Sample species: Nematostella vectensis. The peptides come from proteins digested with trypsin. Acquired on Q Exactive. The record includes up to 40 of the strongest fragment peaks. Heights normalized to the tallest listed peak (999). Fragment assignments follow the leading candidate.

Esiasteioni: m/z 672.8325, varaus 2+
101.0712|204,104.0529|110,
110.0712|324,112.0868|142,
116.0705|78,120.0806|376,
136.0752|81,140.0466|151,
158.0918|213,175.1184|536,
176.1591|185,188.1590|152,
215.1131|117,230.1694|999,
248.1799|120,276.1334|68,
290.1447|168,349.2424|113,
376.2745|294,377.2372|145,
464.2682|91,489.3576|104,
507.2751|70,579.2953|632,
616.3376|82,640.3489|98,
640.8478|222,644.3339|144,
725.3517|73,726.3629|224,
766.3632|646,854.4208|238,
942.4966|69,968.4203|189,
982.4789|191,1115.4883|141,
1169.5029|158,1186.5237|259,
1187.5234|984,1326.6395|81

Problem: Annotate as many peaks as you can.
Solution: 175.1184 y(1), 766.3632 y(6), 968.4203 y(8), 377.2372 b(1), 464.2682 b(2), 579.2953 b(3), 726.3629 b(4), 854.4208 b(5), 982.4789 b(6), 158.0918 y(1)-NH3, 215.1131 y(2)-NH3, 349.2424 a(1), 276.1334 FQ internal, 101.0712 Imm-Q, 104.0529 Imm-M, 112.0868 Imm-R-NH3, 120.0806 Imm-F, 230.1694 whole tag

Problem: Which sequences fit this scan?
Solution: (tmt)-FSDFQQMGR (confidence 99%)

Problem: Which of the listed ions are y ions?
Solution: y1, y6 and y8.

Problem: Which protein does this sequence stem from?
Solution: Tr-type G domain-containing protein (NEMVEDRAFT_v1g85083, A7RKR5), residues 425 to 433; it is shared, with other genes numbering 1.